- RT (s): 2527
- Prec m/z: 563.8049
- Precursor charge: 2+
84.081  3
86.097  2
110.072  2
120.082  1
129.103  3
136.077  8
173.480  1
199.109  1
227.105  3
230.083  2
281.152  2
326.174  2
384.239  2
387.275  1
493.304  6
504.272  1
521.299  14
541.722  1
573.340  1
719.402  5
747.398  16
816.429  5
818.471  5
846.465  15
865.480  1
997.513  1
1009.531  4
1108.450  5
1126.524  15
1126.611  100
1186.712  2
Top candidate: RLNHPEVYV (very strong)
Formula: C51H79N15O14; Calculated monoisotopic mass: 1125.5931 Da; Mass error: +1.9 ppm; Intensity explained: 79%; Backbone bonds with an ion: 5 of 8; Protein: Serine/threonine-protein kinase SMG1 (SMG1, Q96Q15); Location: 1829-1837; Taxon: Homo sapiens
Explained peaks: L/I immonium (86.10), H immonium (110.07), Y immonium (136.08), y2 (281.15), int PEV (326.17), b3 (384.24), a4 (493.30), b4-NH3 (504.27), b4 (521.30), a6 (719.40), b6 (747.40), a7 (818.47), b7 (846.47), b8 (1009.53), precursor (1126.61)

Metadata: The sample analysed here came from Homo sapiens. Recorded for this sample: run type: fraction series; strain: SK-N-MC expressing HLA-A*02:01; material: cells; health: Ewing sarcoma; treatment: untreated; extract: HLA class I peptides (bb7.2 immunoprecipitation); fraction: 8. No enzymatic digestion preceded the measurement of these peptides. Acquisition instrument: Orbitrap Fusion.